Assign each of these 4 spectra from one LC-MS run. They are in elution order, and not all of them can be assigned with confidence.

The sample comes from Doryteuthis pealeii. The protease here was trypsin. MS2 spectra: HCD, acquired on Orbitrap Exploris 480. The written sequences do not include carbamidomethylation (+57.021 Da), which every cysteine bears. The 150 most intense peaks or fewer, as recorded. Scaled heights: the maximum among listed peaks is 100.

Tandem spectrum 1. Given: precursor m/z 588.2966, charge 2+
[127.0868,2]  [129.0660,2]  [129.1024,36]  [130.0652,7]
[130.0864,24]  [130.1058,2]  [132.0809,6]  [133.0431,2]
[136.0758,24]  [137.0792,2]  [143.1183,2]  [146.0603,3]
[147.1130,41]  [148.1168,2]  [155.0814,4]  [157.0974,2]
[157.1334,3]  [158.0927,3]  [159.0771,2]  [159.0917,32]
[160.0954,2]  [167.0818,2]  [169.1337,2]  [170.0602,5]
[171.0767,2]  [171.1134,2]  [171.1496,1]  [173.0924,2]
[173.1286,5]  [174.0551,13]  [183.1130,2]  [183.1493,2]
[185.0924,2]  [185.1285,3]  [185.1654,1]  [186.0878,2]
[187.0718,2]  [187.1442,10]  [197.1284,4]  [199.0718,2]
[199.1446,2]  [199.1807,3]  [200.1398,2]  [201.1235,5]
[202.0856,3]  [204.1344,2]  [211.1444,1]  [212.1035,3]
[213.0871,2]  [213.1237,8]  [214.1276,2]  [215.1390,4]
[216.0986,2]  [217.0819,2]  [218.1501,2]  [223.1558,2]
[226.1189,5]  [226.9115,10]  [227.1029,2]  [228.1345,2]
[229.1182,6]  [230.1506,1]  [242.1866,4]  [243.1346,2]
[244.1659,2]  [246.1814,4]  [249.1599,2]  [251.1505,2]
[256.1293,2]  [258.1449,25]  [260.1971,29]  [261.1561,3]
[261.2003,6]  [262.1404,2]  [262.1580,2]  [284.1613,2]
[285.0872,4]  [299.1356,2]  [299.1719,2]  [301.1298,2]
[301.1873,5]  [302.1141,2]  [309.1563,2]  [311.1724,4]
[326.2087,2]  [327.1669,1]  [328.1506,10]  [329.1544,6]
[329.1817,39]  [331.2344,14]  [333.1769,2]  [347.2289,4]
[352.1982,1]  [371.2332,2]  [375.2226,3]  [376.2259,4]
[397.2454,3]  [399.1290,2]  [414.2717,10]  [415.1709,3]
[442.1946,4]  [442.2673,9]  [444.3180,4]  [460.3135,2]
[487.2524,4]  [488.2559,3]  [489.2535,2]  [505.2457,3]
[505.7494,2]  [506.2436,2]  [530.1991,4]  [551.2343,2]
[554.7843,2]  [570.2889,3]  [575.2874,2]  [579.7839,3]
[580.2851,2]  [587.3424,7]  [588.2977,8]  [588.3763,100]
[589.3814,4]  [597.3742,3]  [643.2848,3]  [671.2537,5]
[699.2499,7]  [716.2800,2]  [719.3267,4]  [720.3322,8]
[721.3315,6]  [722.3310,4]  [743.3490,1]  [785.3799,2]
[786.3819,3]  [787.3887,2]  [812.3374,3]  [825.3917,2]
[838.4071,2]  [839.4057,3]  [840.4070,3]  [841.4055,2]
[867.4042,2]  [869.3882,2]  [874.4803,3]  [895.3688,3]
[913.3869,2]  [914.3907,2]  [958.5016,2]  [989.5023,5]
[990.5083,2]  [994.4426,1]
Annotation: y1 +K = 147.1130 | y2 +V = 246.1814 | y3 +T = 347.2289 | y4 +I = 460.3135 | y5 +H = 597.3742 | y7 +NY = 874.4803 | y8 +D = 989.5023 | b2 +WD = 302.1141 | b5 +NYH = 716.2800 | y1-H2O = 129.1024 | y1-NH3 = 130.0864 | b3-NH3 = 399.1290 | b5-NH3 = 699.2499 | b6-NH3 = 812.3374 | b7-NH3 = 913.3869 | precursor-NH3 2+ = 579.7839 | precursor 2+ = 588.2977 | internal HIT = 352.1982 | internal NYH = 415.1709 | internal DNYH = 530.1991 | imm Y = 136.0758 | imm W = 159.0917 | y1-H2O iso1 = 130.1058 | imm Y iso1 = 137.0792 | y1 iso1 = 148.1168 | imm W iso1 = 160.0954 | precursor-NH3 2+ iso1 = 580.2851 | b7-NH3 iso1 = 914.3907 | y8 iso1 = 990.5083
Proposed peptide: WDNYHITVK
Chance of being right: 99%
Error: +1.3 ppm

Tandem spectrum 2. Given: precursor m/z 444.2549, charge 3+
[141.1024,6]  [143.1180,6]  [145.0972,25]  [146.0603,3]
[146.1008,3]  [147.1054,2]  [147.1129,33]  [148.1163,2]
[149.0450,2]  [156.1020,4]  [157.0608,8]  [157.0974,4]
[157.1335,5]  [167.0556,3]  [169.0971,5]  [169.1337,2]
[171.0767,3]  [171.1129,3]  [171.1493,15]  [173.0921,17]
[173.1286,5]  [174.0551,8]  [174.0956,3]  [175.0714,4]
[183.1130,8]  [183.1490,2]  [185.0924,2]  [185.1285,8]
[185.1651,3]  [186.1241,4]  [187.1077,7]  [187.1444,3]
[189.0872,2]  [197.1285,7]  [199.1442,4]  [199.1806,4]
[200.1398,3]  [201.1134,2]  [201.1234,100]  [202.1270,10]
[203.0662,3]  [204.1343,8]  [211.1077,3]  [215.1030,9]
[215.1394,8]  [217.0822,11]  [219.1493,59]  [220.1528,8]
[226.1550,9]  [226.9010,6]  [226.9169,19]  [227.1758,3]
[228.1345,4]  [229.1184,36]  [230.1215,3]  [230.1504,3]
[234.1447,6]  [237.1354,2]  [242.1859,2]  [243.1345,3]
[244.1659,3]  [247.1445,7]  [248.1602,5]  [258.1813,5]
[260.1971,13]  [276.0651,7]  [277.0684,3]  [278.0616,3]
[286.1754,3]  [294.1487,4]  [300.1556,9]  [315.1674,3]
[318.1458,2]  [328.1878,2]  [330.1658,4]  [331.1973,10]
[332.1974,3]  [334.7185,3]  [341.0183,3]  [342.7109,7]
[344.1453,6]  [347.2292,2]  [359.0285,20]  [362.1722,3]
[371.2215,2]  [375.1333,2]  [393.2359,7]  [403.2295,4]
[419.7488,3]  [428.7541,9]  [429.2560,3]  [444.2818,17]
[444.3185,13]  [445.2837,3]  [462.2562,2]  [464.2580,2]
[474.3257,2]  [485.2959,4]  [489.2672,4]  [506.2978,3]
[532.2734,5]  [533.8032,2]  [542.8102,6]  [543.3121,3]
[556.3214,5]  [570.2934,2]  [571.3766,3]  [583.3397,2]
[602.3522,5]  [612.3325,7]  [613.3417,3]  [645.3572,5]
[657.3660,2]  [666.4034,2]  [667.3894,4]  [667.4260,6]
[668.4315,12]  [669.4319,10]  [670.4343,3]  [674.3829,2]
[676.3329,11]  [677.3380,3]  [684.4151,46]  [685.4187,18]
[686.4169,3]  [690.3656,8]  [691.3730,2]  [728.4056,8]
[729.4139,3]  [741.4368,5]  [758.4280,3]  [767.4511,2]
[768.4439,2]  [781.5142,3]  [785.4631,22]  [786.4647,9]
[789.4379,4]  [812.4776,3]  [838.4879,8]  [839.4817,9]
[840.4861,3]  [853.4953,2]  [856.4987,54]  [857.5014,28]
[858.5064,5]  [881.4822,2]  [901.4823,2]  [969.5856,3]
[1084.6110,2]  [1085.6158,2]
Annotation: y1 +K = 147.1129 | y2 +P = 244.1659 | y3 2+ +E = 187.1077 | y6 2+ +NAT = 330.1658 | b2 +KI = 242.1859 | b7 = 785.4631 | b7 2+ = 393.2359 | b8 +A = 856.4987 | b8 2+ = 428.7541 | y2-H2O = 226.1550 | y4-NH3 2+ = 229.1184 | b3-H2O 2+ = 141.1024 | b7-H2O = 767.4511 | b7-NH3 = 768.4439 | b8-H2O = 838.4879 | b8-NH3 = 839.4817 | b8-H2O 2+ = 419.7488 | y1 iso1 = 148.1163 | b8 2+ iso1 = 429.2560 | b7 iso1 = 786.4647 | b8-NH3 iso1 = 840.4861 | b8 iso1 = 857.5014 | b8 iso2 = 858.5064
Proposed peptide: KIGKMLNATEPK isolated at M+1
Chance of being right: 60%

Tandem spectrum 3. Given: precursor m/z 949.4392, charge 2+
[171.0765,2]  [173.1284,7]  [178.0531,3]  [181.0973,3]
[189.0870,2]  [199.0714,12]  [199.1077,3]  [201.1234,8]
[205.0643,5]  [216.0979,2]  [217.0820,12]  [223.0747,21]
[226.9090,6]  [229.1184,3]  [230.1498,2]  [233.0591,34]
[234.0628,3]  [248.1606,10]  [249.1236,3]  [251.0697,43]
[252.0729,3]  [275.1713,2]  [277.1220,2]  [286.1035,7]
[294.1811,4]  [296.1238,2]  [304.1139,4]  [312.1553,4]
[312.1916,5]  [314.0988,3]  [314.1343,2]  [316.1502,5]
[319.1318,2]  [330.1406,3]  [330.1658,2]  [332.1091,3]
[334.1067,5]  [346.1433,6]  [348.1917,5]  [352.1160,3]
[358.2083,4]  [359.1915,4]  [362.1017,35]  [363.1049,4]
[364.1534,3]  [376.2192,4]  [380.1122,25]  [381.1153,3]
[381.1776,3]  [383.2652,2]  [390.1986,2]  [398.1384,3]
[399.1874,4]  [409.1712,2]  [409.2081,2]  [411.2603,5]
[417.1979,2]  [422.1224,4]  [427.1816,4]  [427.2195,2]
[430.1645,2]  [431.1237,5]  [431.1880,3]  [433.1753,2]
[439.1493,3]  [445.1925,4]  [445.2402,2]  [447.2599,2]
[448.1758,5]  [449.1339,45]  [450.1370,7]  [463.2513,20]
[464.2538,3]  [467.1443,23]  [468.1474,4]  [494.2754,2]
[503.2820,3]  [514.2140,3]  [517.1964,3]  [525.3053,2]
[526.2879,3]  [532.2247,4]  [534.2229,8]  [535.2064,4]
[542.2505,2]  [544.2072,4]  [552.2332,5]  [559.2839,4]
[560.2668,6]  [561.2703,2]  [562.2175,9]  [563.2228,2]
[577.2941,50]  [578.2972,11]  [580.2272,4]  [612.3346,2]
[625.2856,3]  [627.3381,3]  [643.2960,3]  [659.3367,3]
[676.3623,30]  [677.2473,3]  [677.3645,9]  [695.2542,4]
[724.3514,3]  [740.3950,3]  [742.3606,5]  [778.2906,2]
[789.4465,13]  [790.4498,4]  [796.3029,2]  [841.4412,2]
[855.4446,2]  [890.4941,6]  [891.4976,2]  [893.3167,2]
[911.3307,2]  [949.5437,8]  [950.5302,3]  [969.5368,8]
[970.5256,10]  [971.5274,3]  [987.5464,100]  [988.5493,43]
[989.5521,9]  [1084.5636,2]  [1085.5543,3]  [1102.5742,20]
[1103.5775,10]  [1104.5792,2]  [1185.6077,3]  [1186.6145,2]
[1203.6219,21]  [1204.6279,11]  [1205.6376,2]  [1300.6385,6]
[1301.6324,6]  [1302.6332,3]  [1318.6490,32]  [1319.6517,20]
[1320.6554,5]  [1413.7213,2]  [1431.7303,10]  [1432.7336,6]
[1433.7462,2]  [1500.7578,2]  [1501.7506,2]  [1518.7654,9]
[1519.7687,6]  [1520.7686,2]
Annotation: y2 +TK = 248.1606 | y3 +Q = 376.2192 | y4 +S = 463.2513 | y5 +N = 577.2941 | y6 +V = 676.3623 | y7 +L = 789.4465 | y8 +T = 890.4941 | y9 +P = 987.5464 | y9 2+ = 494.2754 | y10 +D = 1102.5742 | y11 +T = 1203.6219 | y12 +D = 1318.6490 | y13 +L = 1431.7303 | y14 +S = 1518.7654 | b2 +M[Dioxidation]S = 251.0697 | b3 +E = 380.1122 | b4 +S = 467.1443 | b5 +L = 580.2272 | b6 +D = 695.2542 | b7 +T = 796.3029 | b8 +D = 911.3307 | y2-H2O = 230.1498 | y3-H2O = 358.2083 | y3-NH3 = 359.1915 | y4-H2O = 445.2402 | y5-H2O = 559.2839 | y5-NH3 = 560.2668 | y6-NH3 = 659.3367 | y9-H2O = 969.5368 | y9-NH3 = 970.5256 | y10-H2O = 1084.5636 | y10-NH3 = 1085.5543 | y11-H2O = 1185.6077 | y12-H2O = 1300.6385 | y12-NH3 = 1301.6324 | y13-H2O = 1413.7213 | y14-H2O = 1500.7578 | y14-NH3 = 1501.7506 | b2-H2O = 233.0591 | b3-H2O = 362.1017 | b4-H2O = 449.1339 | b5-H2O = 562.2175 | b6-H2O = 677.2473 | b7-H2O = 778.2906 | b8-H2O = 893.3167 | a2 = 223.0747 | a3 = 352.1160 | a4 = 439.1493 | a5 = 552.2332 | internal SL-CO = 173.1284 | internal PT-H2O = 181.0973 | internal SE-CO = 189.0870 | internal SE-H2O = 199.0714 | internal PT = 199.1077 | internal SL = 201.1234 | internal SQ = 216.0979 | internal SE = 217.0820 | internal LD = 229.1184 | internal SES-H2O = 286.1035 | internal PTL-H2O = 294.1811 | internal TDP-H2O = 296.1238 | internal SES = 304.1139 | internal ESL-H2O = 312.1553 | internal PTL = 312.1916 | internal DTD-H2O = 314.0988 | internal TDP = 314.1343 | internal SLD = 316.1502 | internal NSQ = 330.1406 | internal ESL = 330.1658 | internal DTD = 332.1091 | internal PTLV = 411.2603 | internal SESL = 417.1979 | internal DPTL = 427.2195 | internal NSQT = 431.1880 | internal ESLD = 445.1925 | internal PTLVN = 525.3053 | internal PTLVNS = 612.3346 | b2-H2O iso1 = 234.0628 | b2 iso1 = 252.0729 | b3-H2O iso1 = 363.1049 | b3 iso1 = 381.1153 | b4-H2O iso1 = 450.1370 | y4 iso1 = 464.2538 | b4 iso1 = 468.1474 | y5-NH3 iso1 = 561.2703 | b5-H2O iso1 = 563.2228 | y5 iso1 = 578.2972 | y6 iso1 = 677.3645 | y7 iso1 = 790.4498 | y8 iso1 = 891.4976 | y9-NH3 iso1 = 971.5274 | y9 iso1 = 988.5493 | y9 iso2 = 989.5521 | y10 iso1 = 1103.5775 | y10 iso2 = 1104.5792 | y11-H2O iso1 = 1186.6145 | y11 iso1 = 1204.6279 | y11 iso2 = 1205.6376 | y12-NH3 iso1 = 1302.6332 | y12 iso1 = 1319.6517 | y12 iso2 = 1320.6554 | y13 iso1 = 1432.7336 | y13 iso2 = 1433.7462 | y14 iso1 = 1519.7687 | y14 iso2 = 1520.7686
Proposed peptide: M[Dioxidation]SESLDTDPTLVNSQTK
Chance of being right: 85%
Error: +0.8 ppm

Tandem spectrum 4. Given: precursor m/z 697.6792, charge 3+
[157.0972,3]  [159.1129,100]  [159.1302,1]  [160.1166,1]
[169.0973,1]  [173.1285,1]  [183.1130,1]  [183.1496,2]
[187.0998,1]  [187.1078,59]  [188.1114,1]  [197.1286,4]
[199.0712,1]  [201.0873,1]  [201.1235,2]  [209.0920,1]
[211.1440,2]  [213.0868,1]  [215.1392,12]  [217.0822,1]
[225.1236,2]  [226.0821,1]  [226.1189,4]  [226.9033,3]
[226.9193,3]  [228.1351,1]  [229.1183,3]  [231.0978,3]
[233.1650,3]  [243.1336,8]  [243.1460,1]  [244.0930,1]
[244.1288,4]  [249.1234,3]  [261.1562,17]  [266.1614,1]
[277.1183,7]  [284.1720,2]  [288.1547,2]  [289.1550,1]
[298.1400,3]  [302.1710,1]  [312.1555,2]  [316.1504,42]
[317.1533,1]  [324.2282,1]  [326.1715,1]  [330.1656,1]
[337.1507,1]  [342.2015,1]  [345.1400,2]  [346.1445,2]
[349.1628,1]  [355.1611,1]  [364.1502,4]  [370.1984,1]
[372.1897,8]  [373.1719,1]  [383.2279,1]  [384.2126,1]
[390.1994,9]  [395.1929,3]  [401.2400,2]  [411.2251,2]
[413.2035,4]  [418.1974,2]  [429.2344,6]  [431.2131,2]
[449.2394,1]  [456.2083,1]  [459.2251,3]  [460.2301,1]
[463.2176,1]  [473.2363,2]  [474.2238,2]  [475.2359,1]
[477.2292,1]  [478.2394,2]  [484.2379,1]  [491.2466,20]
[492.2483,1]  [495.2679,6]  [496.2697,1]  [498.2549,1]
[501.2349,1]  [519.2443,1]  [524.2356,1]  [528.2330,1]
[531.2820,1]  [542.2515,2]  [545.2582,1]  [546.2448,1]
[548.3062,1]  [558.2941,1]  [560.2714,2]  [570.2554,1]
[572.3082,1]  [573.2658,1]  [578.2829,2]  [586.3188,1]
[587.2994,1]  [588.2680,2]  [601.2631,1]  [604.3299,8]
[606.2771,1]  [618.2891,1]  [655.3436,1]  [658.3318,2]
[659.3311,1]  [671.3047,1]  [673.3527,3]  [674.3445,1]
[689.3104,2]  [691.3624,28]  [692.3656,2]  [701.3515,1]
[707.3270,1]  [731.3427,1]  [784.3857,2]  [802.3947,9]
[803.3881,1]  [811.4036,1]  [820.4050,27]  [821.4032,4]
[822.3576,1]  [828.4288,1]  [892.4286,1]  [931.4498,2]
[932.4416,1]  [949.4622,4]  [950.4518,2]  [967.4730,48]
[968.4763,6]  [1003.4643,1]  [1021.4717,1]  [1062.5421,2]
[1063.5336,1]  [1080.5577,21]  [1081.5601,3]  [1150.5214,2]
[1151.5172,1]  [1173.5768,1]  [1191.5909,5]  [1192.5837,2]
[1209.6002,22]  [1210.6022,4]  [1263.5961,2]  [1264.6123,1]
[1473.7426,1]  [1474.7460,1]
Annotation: y2 +HK = 284.1720 | y4 +PN = 495.2679 | y5 +Y = 658.3318 | y7 +AY = 892.4286 | y8 +Q[Deamidated] = 1021.4717 | y9 +E = 1150.5214 | y10 +I = 1263.5961 | y12 +PL = 1473.7426 | y15 2+ +ENF = 932.4416 | b2 +VG = 157.0972 | b3 +A = 228.1351 | b6 +ENF = 618.2891 | b8 +PL = 828.4288 | y2-H2O = 266.1614 | y4-NH3 = 478.2394 | y13-NH3 2+ = 802.3947 | b6-NH3 = 601.2631 | b8-NH3 = 811.4036 | y4 iso1 = 496.2697 | y5 iso1 = 659.3311 | y9 iso1 = 1151.5172 | y12 iso1 = 1474.7460
Proposed peptide: VGAENFPLIEQ[Deamidated]AYYPNHK
Chance of being right: 70%